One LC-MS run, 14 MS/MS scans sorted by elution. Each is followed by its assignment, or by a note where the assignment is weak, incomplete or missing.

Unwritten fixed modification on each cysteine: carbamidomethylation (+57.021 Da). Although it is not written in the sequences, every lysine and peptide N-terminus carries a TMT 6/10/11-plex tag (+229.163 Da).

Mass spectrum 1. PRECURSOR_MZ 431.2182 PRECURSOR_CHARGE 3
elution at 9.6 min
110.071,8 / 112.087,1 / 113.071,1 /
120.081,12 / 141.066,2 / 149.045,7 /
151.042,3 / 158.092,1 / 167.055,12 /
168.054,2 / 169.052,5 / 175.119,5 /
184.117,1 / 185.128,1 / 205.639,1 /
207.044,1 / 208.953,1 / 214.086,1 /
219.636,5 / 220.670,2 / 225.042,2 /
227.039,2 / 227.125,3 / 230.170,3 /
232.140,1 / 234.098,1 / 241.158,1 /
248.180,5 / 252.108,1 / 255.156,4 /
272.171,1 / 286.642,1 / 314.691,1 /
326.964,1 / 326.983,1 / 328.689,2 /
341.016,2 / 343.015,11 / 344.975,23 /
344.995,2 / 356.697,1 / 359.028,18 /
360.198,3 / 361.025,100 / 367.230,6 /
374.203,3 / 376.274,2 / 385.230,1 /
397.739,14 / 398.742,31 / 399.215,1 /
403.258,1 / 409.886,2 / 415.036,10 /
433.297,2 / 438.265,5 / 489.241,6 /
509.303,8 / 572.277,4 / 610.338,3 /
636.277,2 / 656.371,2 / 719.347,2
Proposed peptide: HAAFM(+15.99)EANR [high]
Fragment matches:
120.081  immonium F
509.303  b3
110.071  immonium H
489.241  y4
367.230  b1
219.636  b2++
175.119  y1
438.265  b2
255.156  b3++
572.277  y5-CH4SO
360.198  y3
230.170  cleaved tag
636.277  y5
656.371  b4
328.689  b4++
409.886  precursor-CH4SO+++
719.347  y6-CH4SO
112.087  immonium R-NH3
184.117  b1++
158.092  y1-NH3

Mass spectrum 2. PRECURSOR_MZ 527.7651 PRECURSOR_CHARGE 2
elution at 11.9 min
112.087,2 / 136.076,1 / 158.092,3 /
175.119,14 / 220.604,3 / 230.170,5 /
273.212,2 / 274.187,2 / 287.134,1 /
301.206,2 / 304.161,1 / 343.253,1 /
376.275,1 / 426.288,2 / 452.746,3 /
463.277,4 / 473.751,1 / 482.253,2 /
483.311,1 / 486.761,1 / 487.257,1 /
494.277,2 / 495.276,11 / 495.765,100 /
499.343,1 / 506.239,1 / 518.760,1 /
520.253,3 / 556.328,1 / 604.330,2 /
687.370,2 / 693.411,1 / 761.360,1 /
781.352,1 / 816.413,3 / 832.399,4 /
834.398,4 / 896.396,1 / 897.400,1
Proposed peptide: AM(+15.99)TAMER [medium] / AMTAM(+15.99)ER [very low]
Fragment matches, taking the likeliest candidate:
495.765  precursor-CH4SO++
175.119  y1
230.170  cleaved tag
158.092  y1-NH3
816.413  b6-CH4SO
687.370  b5-CH4SO
301.206  b1
112.087  immonium R-NH3
273.212  a1
287.134  y2-NH3
506.239  y4
518.760  precursor-H2O++
304.161  y2
556.328  b4-CH4SO

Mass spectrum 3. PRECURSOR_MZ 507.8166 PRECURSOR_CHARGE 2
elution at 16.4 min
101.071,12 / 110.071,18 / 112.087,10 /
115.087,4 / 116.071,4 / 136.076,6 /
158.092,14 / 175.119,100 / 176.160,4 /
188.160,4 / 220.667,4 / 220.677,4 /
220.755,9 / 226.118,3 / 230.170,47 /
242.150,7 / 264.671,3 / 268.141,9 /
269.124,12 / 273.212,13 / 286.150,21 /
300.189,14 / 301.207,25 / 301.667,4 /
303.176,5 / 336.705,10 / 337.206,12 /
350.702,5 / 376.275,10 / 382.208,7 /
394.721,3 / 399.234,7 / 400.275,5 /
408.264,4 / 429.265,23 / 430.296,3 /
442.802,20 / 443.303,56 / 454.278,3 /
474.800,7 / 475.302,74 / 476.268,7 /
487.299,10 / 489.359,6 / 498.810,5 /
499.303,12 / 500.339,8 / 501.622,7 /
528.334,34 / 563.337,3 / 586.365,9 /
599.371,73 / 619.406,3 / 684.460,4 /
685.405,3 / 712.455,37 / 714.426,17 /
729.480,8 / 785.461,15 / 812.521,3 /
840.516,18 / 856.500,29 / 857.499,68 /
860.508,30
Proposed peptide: AQVALQR [high]
Fragment matches:
175.119  y1
599.371  b4
230.170  cleaved tag
712.455  b5
528.334  b3
301.207  b1
429.265  b2
286.150  y2-NH3
840.516  b6
714.426  y6
158.092  y1-NH3
273.212  a1
499.303  precursor-NH3++
101.071  immonium Q
487.299  y4
112.087  immonium R-NH3
586.365  y5
500.339  a3
242.150  int LQ
399.234  y3-NH3
498.810  precursor-H2O++
303.176  y2
684.460  a5
812.521  a6

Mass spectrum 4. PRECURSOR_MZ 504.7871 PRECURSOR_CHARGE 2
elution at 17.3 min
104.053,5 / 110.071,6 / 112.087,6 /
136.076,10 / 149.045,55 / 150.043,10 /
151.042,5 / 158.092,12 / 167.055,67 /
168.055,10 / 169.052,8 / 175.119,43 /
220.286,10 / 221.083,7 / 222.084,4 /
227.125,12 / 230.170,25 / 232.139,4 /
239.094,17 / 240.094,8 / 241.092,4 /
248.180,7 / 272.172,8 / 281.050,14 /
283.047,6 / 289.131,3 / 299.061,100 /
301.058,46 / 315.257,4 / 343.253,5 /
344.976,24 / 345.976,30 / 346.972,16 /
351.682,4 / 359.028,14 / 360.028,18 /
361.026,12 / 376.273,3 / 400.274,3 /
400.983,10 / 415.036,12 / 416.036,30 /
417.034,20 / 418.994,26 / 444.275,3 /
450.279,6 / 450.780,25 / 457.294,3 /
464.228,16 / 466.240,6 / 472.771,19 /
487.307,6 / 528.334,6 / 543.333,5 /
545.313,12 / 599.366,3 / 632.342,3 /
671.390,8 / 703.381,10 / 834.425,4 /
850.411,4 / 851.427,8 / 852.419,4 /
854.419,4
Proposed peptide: IAEAGYR [fairly high]
Fragment matches:
175.119  y1
230.170  cleaved tag
158.092  y1-NH3
136.076  immonium Y
671.390  b5
112.087  immonium R-NH3
466.240  y4
543.333  b3
343.253  b1
315.257  a1
Probably mixed in: LSDSAMR [z=2] - y4 464.228, b3 545.313, b4 632.342, b5 703.381, b6 834.425

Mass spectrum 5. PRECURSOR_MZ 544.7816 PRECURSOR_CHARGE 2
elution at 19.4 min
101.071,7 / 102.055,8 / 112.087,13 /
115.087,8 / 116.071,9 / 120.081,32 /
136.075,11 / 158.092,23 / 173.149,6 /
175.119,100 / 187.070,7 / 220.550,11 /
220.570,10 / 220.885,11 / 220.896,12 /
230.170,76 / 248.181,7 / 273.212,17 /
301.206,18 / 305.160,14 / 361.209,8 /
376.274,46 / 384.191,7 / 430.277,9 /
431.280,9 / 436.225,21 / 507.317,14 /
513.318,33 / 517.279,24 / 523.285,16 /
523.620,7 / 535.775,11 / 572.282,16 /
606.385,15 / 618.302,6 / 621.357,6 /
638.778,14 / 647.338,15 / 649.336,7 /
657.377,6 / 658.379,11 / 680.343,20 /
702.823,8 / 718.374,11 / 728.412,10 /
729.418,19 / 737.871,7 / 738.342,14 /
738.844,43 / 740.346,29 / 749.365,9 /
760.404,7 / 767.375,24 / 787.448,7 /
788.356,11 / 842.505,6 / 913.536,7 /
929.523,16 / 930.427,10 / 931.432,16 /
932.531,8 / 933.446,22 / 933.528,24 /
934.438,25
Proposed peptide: ASEYSFR [high]
Fragment matches:
175.119  y1
230.170  cleaved tag
120.081  immonium F
517.279  b3
767.375  b5
158.092  y1-NH3
680.343  b4
301.206  b1
273.212  a1
572.282  y4
305.160  y2-NH3
112.087  immonium R-NH3
535.775  precursor-H2O++
788.356  y6
136.075  immonium Y
749.365  b5-H2O
102.055  immonium E

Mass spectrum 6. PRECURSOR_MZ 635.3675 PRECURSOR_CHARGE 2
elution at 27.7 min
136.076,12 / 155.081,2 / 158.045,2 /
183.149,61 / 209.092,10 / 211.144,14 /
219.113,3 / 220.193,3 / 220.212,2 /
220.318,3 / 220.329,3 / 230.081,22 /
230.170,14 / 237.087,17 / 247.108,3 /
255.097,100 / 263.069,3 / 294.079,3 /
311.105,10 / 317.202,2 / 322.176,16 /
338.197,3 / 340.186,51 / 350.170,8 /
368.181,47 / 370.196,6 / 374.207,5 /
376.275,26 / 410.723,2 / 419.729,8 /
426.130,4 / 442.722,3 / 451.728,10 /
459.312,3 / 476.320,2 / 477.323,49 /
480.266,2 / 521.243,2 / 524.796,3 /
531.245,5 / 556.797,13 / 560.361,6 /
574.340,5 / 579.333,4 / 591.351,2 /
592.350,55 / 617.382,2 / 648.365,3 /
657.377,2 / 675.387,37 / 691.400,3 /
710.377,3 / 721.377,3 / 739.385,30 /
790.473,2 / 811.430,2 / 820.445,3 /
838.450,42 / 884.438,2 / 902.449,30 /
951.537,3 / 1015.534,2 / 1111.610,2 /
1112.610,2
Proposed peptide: SYVMPSK [fairly high]
Fragment matches:
376.275  y1
230.170  cleaved tag
136.076  immonium Y
560.361  y3
579.333  b3
710.377  b4
691.400  y4
317.202  b1
480.266  b2
790.473  y5

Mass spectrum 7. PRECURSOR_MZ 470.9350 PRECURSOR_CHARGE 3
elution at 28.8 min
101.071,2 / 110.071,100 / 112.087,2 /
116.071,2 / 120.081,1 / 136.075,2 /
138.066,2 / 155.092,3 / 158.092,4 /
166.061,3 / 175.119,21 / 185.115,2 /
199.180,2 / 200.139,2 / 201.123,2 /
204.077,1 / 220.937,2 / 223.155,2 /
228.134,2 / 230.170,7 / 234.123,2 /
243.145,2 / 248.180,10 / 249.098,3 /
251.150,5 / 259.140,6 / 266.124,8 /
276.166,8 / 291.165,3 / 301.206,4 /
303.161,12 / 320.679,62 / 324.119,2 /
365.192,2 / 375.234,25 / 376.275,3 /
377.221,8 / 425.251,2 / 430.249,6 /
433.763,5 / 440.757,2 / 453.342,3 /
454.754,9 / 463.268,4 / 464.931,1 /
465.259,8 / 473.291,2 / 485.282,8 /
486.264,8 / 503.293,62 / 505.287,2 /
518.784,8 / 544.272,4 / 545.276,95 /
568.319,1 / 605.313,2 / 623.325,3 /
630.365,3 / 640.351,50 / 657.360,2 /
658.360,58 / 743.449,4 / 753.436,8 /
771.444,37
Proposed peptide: AEDILHQVTR [high]
Fragment matches:
110.071  immonium H
545.276  b3
320.679  y5++
503.293  y4
658.360  b4
640.351  y5
771.444  b5
375.234  y3
175.119  y1
454.754  b6++
266.124  int HQ
753.436  y6
377.221  y6++
276.166  y2
486.264  y4-NH3
465.259  precursor-NH3+++
518.784  b7++
485.282  y4-H2O
230.170  cleaved tag
430.249  b2
259.140  y2-NH3
433.763  y7++
251.150  int LH
158.092  y1-NH3
743.449  a5
301.206  b1
630.365  a4
623.325  y5-NH3
112.087  immonium R-NH3
223.155  int LH-CO
200.139  int QV-CO
243.145  y4-H2O++
201.123  int VT
365.192  int HQV
425.251  y7-NH3++
101.071  immonium Q
228.134  int QV
568.319  b8++
464.931  precursor-H2O+++

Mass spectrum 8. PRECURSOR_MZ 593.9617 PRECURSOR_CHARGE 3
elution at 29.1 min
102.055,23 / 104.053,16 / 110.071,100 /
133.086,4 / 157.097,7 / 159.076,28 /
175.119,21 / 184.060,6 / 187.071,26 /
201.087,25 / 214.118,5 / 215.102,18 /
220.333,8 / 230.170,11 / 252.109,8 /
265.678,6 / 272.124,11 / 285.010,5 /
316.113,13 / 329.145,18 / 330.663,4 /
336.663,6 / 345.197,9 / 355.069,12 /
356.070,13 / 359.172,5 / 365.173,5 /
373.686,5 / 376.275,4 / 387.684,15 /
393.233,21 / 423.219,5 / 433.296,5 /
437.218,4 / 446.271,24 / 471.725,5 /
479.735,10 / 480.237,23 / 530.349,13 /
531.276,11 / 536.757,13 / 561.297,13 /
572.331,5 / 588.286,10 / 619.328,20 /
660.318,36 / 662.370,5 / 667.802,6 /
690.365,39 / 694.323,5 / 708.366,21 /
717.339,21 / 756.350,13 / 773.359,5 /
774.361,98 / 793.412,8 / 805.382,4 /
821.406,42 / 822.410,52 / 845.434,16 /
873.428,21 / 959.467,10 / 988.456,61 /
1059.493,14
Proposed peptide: YPEAMHNFDTAVR [high]
Fragment matches:
110.071  immonium H
822.410  y7
821.406  b5
690.365  b4
201.087  int EA
446.271  y4
102.055  immonium E
480.237  y8++
175.119  y1
393.233  b1
708.366  y6
619.328  b3
104.053  immonium M
536.757  b7++
561.297  y5
230.170  cleaved tag
479.735  b6++
959.467  y8
588.286  precursor-NH3+++
252.109  int HN
793.412  a5
667.802  b9++
471.725  y8-NH3++
694.323  y12++
662.370  a4
805.382  y7-NH3

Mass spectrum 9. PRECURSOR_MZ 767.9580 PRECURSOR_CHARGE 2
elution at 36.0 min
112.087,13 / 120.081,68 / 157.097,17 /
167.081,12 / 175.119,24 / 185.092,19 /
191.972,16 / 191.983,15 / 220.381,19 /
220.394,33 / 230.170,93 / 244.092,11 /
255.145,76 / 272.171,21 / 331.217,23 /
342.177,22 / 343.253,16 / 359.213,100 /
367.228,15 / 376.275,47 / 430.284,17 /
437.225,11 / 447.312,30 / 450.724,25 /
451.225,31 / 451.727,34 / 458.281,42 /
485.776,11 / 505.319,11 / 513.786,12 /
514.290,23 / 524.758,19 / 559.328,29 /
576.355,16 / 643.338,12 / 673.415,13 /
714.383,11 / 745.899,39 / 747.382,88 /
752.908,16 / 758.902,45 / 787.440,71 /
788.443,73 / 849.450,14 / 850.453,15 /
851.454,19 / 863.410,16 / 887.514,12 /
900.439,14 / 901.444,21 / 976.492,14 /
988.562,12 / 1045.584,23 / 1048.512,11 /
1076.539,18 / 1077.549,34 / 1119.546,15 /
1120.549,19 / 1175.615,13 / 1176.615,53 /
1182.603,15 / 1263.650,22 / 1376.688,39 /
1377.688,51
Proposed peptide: IVTTLASDEK [low]
Fragment matches:
230.170  cleaved tag
376.275  y1
343.253  b1
1175.615  y9-NH3
505.319  y2
Probably mixed in: EVTIDVTGMSPR [z=2] - y1 175.119, y2 272.171, b2 458.281, b3 559.328, y7 747.382, b5 787.440, y10 1076.539

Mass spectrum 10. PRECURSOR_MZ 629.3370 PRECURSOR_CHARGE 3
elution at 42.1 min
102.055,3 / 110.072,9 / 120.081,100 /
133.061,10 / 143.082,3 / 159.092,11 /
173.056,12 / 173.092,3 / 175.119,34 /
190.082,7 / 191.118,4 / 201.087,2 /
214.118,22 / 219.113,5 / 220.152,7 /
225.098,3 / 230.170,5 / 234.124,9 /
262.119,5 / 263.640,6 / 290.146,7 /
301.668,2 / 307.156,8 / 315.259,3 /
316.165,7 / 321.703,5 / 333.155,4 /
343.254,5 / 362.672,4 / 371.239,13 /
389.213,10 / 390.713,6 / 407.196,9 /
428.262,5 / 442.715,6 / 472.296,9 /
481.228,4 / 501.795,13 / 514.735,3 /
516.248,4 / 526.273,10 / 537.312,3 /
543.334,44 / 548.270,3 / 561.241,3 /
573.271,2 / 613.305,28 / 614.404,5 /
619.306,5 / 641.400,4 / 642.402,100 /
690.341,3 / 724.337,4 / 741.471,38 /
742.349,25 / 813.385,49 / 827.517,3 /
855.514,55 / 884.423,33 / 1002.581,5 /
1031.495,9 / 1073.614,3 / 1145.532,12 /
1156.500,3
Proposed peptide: IEAVVNFAAESHVDR [high]
Fragment matches:
120.081  immonium F
642.402  b4
855.514  b6
813.385  y7
543.334  b3
741.471  b5
175.119  y1
884.423  y8
613.305  y5
742.349  y6
214.118  int VN
1145.532  y10
526.273  y4
389.213  y3
234.124  int NF-CO
472.296  b2
407.196  y7++
110.072  immonium H
1031.495  y9
307.156  y5++
290.146  y2
263.640  y4++
442.715  y8++
219.113  int FA
230.170  cleaved tag
343.254  b1
614.404  a4
262.119  int NF
1002.581  b7
333.155  int NFA
724.337  y6-H2O
362.672  y6-H2O++
191.118  int FA-CO
516.248  y9++
827.517  a6
225.098  int SH
102.055  immonium E
315.259  a1
143.082  int AA
173.092  int EA-CO
1073.614  b8
573.271  y10++
201.087  int EA

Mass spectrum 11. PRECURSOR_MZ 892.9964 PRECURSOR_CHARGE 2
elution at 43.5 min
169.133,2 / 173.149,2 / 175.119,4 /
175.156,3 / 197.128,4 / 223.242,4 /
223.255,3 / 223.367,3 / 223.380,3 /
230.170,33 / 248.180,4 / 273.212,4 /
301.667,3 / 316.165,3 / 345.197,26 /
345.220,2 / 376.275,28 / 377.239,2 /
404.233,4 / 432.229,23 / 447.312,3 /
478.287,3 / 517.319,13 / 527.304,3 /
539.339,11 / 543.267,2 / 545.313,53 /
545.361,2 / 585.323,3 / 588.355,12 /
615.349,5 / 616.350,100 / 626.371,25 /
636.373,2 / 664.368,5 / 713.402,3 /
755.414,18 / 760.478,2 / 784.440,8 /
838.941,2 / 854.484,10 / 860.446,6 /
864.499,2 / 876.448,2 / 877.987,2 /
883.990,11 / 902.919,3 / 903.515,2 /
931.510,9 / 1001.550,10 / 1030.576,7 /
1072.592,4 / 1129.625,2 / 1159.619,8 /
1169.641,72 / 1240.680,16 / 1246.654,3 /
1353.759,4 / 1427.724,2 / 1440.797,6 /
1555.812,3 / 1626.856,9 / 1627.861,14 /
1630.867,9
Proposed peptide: DSLAPAFVESYK [high]
Fragment matches:
616.350  b4
1169.641  y8
545.313  b3
230.170  cleaved tag
376.275  y1
345.197  b1
626.371  y3
432.229  b2
755.414  y4
1240.680  y9
517.319  a3
588.355  a4
883.990  precursor-H2O++
539.339  y2
854.484  y5
1001.550  y6
931.510  b7
784.440  b6
1159.619  b9
1030.576  b8
1440.797  y11
1072.592  y7
1353.759  y10
404.233  a2
527.304  b3-H2O
1246.654  b10
713.402  b5
316.165  int PAF
585.323  y8++
903.515  a7

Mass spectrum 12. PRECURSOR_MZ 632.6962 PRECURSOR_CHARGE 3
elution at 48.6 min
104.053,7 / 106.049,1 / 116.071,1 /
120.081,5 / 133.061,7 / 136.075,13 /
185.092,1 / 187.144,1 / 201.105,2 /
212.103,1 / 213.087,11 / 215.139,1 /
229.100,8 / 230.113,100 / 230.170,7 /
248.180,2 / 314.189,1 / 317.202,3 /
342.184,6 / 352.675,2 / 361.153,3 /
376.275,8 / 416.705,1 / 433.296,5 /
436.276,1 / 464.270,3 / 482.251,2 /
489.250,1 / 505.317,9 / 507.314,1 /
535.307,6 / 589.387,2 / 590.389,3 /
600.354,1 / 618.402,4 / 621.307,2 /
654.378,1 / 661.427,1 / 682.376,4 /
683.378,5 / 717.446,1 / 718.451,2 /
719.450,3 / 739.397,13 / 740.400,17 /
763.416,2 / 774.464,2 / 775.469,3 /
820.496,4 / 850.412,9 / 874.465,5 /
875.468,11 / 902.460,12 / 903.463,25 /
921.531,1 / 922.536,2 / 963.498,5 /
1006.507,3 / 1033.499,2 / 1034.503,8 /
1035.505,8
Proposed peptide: FEDTQIITTLEK [fairly high]
Fragment matches:
850.412  b5
505.317  y2
376.275  y1
230.170  cleaved tag
120.081  immonium F
963.498  b6
820.496  y5
618.402  y3
464.270  y10+++
719.450  y4
621.307  b3

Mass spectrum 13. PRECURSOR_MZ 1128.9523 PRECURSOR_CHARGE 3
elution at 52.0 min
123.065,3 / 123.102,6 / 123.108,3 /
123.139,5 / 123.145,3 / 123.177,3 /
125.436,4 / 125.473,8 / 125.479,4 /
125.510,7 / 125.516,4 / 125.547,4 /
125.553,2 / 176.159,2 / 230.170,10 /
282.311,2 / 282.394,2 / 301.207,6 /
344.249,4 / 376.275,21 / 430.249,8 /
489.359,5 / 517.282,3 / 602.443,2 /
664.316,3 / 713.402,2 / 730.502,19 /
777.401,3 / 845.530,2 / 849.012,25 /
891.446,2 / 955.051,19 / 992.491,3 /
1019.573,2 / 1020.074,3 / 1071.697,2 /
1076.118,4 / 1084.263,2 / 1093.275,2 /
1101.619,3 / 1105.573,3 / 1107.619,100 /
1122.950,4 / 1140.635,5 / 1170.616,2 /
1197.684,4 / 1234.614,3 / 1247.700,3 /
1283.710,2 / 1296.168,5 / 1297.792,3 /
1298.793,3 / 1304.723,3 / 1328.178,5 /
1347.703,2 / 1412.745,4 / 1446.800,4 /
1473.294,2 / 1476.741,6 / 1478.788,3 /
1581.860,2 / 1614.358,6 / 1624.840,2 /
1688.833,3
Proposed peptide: AESM(+15.99)LNTIEIEPDTAARPELIDQLIK [high]
Fragment matches:
1107.619  precursor-CH4SO+++
849.012  y13++
376.275  y1
955.051  y15++
730.502  y4
230.170  cleaved tag
430.249  b2
301.207  b1
1476.741  b11
1328.178  b22++
489.359  y2
1140.635  y18++
1076.118  y17++
1122.950  precursor-H2O+++
1412.745  b11-CH4SO
1020.074  y16++ isotope
1688.833  b13
1234.614  b9
517.282  b3
664.316  b4
1304.723  y21++
777.401  b5
992.491  b7
1298.793  y9 isotope
1297.792  y9
1105.573  b8
1247.700  y20++
1019.573  y16++
1170.616  b9-CH4SO
845.530  y5
1071.697  y7
713.402  b5-CH4SO
602.443  y3
1347.703  b10
1283.710  b10-CH4SO
891.446  b6

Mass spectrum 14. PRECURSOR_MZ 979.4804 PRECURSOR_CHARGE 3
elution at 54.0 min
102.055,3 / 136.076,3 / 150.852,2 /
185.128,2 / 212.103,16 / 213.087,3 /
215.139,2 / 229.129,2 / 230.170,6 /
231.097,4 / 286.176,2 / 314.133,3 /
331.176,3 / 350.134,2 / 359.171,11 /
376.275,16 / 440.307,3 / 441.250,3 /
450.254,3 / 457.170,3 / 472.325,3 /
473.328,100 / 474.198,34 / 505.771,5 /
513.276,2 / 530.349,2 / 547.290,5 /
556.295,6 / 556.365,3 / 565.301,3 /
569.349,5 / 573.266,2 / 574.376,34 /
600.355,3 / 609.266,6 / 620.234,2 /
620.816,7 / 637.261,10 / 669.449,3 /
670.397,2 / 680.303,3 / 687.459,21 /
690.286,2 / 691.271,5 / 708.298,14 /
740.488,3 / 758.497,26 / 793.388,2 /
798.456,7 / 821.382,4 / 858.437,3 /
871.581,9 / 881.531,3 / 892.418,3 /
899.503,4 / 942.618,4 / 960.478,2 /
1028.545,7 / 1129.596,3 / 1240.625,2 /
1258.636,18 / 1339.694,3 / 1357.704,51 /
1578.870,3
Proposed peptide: LDNIEATGAEMIITDCPGCVMQIR [low]
Fragment matches:
609.266  y10-H2O++
230.170  cleaved tag
102.055  immonium E
960.478  y8

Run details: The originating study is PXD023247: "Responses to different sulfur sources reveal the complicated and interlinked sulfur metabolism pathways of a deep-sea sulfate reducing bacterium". The sample originates from Oceanidesulfovibrio marinus. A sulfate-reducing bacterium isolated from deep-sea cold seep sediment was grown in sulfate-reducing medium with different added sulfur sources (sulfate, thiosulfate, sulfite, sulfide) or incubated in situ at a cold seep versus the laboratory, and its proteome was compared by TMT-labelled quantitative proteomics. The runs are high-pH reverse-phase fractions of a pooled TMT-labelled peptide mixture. Cells lysed by sonication in 8 M urea; reduced, alkylated, trypsin digested; TMT labelled, pooled; high-pH reverse-phase fractionation; nanoLC-MS/MS on Q Exactive Plus, NSI positive mode, data-dependent acquisition. The protease here was trypsin. Data were collected with HCD fragmentation on Q Exactive Plus.